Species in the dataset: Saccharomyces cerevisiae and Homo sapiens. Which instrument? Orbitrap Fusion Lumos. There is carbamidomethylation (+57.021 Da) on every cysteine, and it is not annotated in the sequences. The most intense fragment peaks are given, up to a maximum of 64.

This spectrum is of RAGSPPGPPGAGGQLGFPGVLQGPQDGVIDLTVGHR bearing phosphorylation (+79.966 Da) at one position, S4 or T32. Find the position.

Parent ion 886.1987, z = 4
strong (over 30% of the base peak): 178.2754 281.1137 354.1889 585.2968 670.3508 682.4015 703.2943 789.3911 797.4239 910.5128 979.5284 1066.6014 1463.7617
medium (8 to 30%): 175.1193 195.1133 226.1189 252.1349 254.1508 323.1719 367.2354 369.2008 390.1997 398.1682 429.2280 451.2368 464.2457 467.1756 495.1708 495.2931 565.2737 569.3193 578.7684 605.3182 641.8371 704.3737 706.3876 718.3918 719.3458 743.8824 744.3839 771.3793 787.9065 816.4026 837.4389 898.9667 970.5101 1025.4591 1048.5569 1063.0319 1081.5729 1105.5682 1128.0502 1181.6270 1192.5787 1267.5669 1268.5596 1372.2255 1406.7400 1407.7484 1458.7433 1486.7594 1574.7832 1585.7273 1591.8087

The position is S4, as in RAGS[Phospho]PPGPPGAGGQLGFPGVLQGPQDGVIDLTVGHR. The assignment to S4 agrees with y7 at 797.4239, y19++ at 979.5284 and y14 at 1463.7617, while the assignment to T32 does not.

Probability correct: 0.99
Labelled peaks: 175.1193: y1, 195.1133: internal PP, 226.1189: internal PQ, 252.1349: internal PPG, 254.1508: internal PGV, 323.1719: internal PPGA, 354.1889: b4-H3PO4, 367.2354: internal PGVL, 369.2008: y3, 398.1682: internal GPQD, 464.2457: b11-H3PO4++, 495.2931: internal PGVLQ, 569.3193: y5, 585.2968: b14-H3PO4++, 605.3182: b7-H3PO4, 641.8371: b15-H3PO4++, 670.3508: b16-H3PO4++, 682.4015: y6, 703.2943: b7, 743.8824: b17-H3PO4++, 744.3839: b17-H3PO4++ isotope, 787.9065: y15-NH3++, 797.4239: y7, 910.5128: y8, 979.5284: y19++, 1025.4591: b11, 1066.6014: y10, 1081.5729: y21++, 1181.6270: y11, 1267.5669: b14, 1268.5596: b14 isotope, 1406.7400: y13, 1407.7484: y13 isotope, 1463.7617: y14, 1486.7594: b17-H3PO4, 1574.7832: y15-NH3, 1591.8087: y15